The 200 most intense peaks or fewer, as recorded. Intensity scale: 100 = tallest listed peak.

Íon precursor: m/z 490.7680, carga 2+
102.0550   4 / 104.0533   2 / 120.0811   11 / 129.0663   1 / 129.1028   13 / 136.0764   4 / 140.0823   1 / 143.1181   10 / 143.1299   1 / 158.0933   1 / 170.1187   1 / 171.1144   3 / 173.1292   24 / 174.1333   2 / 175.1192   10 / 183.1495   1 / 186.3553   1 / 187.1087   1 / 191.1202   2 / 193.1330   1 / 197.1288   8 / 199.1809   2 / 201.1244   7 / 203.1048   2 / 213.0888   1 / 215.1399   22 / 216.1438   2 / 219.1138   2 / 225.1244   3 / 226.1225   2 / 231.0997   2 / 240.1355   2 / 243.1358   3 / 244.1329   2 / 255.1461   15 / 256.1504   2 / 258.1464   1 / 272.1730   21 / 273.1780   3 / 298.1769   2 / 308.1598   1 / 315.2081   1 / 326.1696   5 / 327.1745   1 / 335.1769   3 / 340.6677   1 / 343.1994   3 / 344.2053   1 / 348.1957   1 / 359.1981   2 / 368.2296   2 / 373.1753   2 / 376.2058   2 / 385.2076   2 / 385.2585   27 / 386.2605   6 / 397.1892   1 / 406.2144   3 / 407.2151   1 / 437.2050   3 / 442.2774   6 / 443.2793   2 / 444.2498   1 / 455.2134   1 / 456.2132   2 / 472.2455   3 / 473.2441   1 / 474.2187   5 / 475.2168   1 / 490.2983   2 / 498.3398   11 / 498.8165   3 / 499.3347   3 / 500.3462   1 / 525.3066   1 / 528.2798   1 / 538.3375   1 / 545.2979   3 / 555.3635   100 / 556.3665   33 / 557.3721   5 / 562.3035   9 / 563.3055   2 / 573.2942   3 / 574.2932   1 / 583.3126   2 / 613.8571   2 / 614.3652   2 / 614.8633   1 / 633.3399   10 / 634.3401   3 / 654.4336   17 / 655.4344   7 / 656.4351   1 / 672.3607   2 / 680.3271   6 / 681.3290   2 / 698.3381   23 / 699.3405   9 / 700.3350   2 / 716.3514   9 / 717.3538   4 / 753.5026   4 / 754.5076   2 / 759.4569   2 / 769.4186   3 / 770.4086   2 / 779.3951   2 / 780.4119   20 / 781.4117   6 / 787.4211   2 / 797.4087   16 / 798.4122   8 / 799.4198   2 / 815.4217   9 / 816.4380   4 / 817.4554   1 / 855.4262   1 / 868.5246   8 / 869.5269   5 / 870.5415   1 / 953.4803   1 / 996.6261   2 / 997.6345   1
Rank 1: SLFAGVAGMK
Certainty: almost certain
Mods: none
Formula: C44H73N11O12S
Precursor mass error: +5.5 ppm
Neutral mass: 979.521 Da
Order not fixed by the main ion series: S1-L2, G5-V6, G8-K10
Fragment ions: 104.05 M immonium; 120.08 F immonium; 129.10 y1-H2O; 173.13 a2; 174.13 a2 M+1; 201.12 b2; 335.18 y3; 348.20 b3; 406.21 y4; 407.22 y4 M+1; 562.30 y6; 563.31 y6 M+1; 633.34 y7; 634.34 y7 M+1; 780.41 y8; 781.41 y8 M+1
Likely interfering peptide: ELTEKDVVGILPR (3+), giving 175.12 y1; 243.14 b2; 272.17 y2; 385.26 y3; 498.34 y4; 555.36 y5; 654.43 y6; 716.35 b6; 753.50 y7; 815.42 b7; 868.52 y8; 996.63 y9

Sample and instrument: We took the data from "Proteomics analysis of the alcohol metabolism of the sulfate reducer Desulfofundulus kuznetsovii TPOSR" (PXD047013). Organism of origin: Desulfofundulus sp. TPOSR. Sample details: strain: TPOSR (DSM 110707); genome: GCF_011393055.1; material: cells; treatment: lactate (20 mM) as electron donor; time: mid-exponential phase. The proteins were cleaved with trypsin. Fragmentation by HCD; spectra measured on Orbitrap Exploris 480.